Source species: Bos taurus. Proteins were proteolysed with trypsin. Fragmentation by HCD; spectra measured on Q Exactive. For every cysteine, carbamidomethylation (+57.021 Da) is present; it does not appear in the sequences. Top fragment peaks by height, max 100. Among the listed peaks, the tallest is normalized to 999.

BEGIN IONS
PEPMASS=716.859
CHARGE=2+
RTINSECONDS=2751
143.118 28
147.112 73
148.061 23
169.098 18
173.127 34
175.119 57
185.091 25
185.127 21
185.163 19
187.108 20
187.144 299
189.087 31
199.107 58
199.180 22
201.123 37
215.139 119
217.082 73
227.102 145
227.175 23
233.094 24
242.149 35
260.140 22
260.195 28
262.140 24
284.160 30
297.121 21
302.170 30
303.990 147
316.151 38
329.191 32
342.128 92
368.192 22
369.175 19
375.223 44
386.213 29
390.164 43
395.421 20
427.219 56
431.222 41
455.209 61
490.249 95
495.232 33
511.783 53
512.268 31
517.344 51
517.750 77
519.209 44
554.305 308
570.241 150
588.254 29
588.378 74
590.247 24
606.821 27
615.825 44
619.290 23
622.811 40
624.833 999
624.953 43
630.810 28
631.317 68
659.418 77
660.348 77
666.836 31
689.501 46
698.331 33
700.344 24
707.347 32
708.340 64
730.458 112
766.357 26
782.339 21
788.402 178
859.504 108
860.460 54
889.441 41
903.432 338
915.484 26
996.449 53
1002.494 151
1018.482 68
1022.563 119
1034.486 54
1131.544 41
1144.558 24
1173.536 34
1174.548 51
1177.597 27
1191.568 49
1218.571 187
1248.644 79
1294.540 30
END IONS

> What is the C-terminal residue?
Arginine [R].

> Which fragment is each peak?
y1 175.119, y3 329.191, y4 386.213, y6 554.305, y8 788.402, y9 903.432, y10 1002.494, y11 1131.544, y12 1218.571, b2 215.139, b3 302.170, b3-H2O 284.160, b5-H2O 512.268, a2 187.144, precursor-NH3 2+ 708.340, internal SEV 316.151

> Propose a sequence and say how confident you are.
TLSEVDYAPAGPGR [0.99]